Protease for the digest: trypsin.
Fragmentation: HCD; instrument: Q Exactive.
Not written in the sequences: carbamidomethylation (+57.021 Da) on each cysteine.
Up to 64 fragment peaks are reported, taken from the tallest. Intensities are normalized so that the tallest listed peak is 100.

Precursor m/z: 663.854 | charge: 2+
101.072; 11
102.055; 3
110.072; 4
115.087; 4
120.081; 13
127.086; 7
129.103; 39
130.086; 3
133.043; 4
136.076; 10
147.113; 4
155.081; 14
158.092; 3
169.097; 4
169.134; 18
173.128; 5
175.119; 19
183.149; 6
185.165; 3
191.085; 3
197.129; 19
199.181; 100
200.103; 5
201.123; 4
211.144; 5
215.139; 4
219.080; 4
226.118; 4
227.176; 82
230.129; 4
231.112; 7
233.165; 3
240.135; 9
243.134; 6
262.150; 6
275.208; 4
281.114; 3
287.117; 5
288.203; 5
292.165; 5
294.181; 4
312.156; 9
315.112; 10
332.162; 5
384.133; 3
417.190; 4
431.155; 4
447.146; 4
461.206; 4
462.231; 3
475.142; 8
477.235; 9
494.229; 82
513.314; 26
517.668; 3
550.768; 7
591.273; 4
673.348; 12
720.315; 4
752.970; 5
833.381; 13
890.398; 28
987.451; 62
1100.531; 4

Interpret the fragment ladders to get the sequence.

The precursor at m/z 663.854 with charge 2+ has a neutral mass of 1325.693 Da.

Here is the y series, read from the C-terminus and starting from water plus a proton (19.018):
y1 175.119: +156.101 = R
y2 288.203: +113.084 = L/I
y4 513.314: +225.111 = a gap that fits P + Q (order open)
y5 673.348: +160.034 = C(+57.02)
y6 833.381: +160.033 = C(+57.02)
y7 890.398: +57.017 = G
y8 987.451: +97.053 = P
y9 1100.531: +113.080 = L/I
Gap from the last y ion to MH+: 226.17 = tentatively L/I + L/I

Reading, N- to C-terminus: [226.17 Da]LPGCC[225.111 Da]LR (unresolved stretches are given as masses). L stands for leucine or isoleucine, which have the same mass.

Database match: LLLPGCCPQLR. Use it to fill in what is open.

LL weighs 226.168, for the gap of 226.17.
PQ weighs 225.111, for the gap of 225.111.
Whole peptide: calculated 1325.695 Da, measured 1325.693.

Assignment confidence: very strong
Ions assigned: imm. Q 101.072, PG-CO internal 127.086, imm. C(cam) 133.043, PG internal 155.081, y1-NH3 158.092, y1 175.119, LP-CO internal 183.149, a2 199.181, LP internal 211.144, PQ internal 226.118, b2 227.176, y2 288.203, PGC internal 315.112, y6++ 417.190, PGCC internal 475.142, y8++ 494.229, y4 513.314, y9++ 550.768, y5 673.348, y6 833.381, y7 890.398, y8 987.451, y9 1100.531